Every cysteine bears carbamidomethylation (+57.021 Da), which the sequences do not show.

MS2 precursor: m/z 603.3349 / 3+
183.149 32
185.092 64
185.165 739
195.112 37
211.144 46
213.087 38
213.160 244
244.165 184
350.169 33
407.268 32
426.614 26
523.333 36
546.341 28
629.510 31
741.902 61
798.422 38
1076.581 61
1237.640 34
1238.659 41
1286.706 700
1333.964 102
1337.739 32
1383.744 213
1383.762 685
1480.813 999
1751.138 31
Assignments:
y2 +PK: 244.165
y9: 1076.581
y11 +PI: 1286.706
y12 +P: 1383.762
y13 +P: 1480.813
y14++ +D: 798.422
b2 +VI: 213.160
a2: 185.165
internal-PI-CO: 183.149
internal-DP-CO: 185.092
internal-PP: 195.112
internal-PI: 211.144
internal-DP: 213.087
internal-PPIV: 407.268
What it could be:
1. VIDPPPIVQLEINNPK and a sodium ion in place of a proton (+21.982 Da), position not fixed by the fragments (confidence 40%)
2. anything else (confidence 60%)

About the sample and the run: The sample was sourced from Verticillium dahliae JR2. The sample: strain: JR2; material: mycelium; medium: potato dextrose medium; time: 72 h growth; extract: GFP-Trap affinity pull-down. The peptides result from digestion with trypsin. Spectra from Q Exactive HF. Processing: isotope clusters collapsed and converted to charge 1; other peaks left as measured.